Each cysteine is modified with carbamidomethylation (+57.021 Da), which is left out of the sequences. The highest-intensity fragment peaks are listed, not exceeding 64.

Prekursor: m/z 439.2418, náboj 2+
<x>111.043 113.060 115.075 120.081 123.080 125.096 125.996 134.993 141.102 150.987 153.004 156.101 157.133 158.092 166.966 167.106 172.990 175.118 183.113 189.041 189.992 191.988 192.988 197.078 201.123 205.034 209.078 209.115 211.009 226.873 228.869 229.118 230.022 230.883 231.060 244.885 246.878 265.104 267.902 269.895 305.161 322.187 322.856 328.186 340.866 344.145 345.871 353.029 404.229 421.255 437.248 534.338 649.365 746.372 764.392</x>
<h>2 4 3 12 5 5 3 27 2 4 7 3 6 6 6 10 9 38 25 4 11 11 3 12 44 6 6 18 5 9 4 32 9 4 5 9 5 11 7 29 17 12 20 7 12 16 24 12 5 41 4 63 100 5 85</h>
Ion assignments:
175.12 → y1 +R
322.19 → y2 +F
421.26 → y3 +V
534.34 → y4 +L
649.37 → y5 +N(deam)
764.39 → y6 +D
229.12 → b2 +LD
344.15 → b3 +N(deam)
158.09 → y1-NH3
305.16 → y2-NH3
404.23 → y3-NH3
201.12 → a2
231.06 → internal DN(deam)
328.19 → internal N(deam)LV
120.08 → F immonium
Best hit: LDN(deam)LVFR (secure)
Modifications: deamidation on N3
Theoretical neutral mass: 876.4705 Da
Error: -1.7 ppm
Share of listed intensity explained: 57%
Bond coverage: 6 of 6
Protein: Small ribosomal subunit protein uS4 (rpsD, Q31N52)
Organism: Synechococcus elongatus

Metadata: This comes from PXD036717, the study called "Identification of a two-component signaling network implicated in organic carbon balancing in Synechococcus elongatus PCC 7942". The sample was sourced from Synechococcus elongatus PCC 7942 = FACHB-805. The peptides come from proteins digested with trypsin. Spectrometer: Q Exactive. The peak lists were processed by MaxQuant, which moves fragments of known charge to their 1+ m/z.